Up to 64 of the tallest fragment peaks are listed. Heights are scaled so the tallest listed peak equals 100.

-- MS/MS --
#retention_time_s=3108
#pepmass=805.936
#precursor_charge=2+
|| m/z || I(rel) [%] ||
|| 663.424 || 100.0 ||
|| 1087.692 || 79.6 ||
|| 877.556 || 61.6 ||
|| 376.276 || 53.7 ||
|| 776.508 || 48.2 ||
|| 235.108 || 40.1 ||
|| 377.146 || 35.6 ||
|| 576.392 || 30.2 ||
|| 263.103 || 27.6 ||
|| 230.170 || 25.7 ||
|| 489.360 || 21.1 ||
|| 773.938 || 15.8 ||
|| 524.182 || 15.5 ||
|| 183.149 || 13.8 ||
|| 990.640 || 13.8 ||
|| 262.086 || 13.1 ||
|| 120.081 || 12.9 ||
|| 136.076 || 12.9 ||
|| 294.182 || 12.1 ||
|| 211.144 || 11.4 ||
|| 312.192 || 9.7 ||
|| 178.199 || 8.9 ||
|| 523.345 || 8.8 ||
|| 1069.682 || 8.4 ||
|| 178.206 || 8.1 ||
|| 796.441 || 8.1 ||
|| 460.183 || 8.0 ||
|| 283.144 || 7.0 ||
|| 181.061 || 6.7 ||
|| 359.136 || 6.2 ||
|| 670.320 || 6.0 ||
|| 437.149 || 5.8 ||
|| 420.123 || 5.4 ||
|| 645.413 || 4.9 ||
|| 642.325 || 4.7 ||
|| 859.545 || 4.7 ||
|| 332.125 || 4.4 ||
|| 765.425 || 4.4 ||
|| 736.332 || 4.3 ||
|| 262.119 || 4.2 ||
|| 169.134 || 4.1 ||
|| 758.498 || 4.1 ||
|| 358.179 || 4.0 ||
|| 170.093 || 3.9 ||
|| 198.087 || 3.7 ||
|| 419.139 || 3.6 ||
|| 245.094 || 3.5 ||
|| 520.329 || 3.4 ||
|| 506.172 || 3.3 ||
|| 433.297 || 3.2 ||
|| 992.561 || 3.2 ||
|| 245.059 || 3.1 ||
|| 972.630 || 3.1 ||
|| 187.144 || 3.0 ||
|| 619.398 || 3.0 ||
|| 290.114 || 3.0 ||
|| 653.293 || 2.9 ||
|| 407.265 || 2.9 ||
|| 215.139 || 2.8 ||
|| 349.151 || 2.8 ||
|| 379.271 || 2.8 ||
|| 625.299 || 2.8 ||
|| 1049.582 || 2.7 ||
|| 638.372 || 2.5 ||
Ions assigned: 376.276 (y1 +K(+229.16)), 489.360 (y2 +L), 576.392 (y3 +S), 663.424 (y4 +S), 776.508 (y5 +I), 877.556 (y6 +T), 990.640 (y7 +L), 1087.692 (y8 +P), 263.103 (b2 +DF), 377.146 (b3 +N), 524.182 (b4 +M(+15.99)), 645.413 (y4-H2O), 758.498 (y5-H2O), 859.545 (y6-H2O), 972.630 (y7-H2O), 1069.682 (y8-H2O), 245.094 (b2-H2O), 359.136 (b3-H2O), 460.183 (b4-CH4SO), 506.172 (b4-H2O), 670.320 (b6-CH4SO), 235.108 (a2), 349.151 (a3), 773.938 (precursor-CH4SO++), 183.149 (internal-PL-CO), 187.144 (internal-LT-CO), 211.144 (internal-PL), 215.139 (internal-LT), 262.086 (internal-NM(+15.99)), 262.119 (internal-FN), 294.182 (internal-PLT-H2O), 312.192 (internal-PLT), 358.179 (internal-M(+15.99)PL), 120.081 (imm(F)), 230.170 (whole tag)
Candidate: DFNM(+15.99)PLTISSLK(+229.16)
Estimated confidence: secure
Runners-up: none
PTMs: oxidation on M4 and a TMT 6/10/11-plex tag on K12 | Calculated monoisotopic mass: 1609.8588 Da | Intensity explained: 84% | Protein match: PDZ and LIM domain protein 5 (Pdlim5, Q8CI51)

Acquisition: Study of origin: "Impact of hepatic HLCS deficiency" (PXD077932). Source organism: Mus musculus. The sample: run type: fraction series; material: liver; genotype: Hlcs floxed; time: 24 h fasted; tmt mix: eGFP-injected control and iCre-injected Hlcs liver knockout; fraction: 2. Digestion enzyme: trypsin. Fragmentation was carried out by HCD, with Orbitrap Fusion Lumos as the instrument.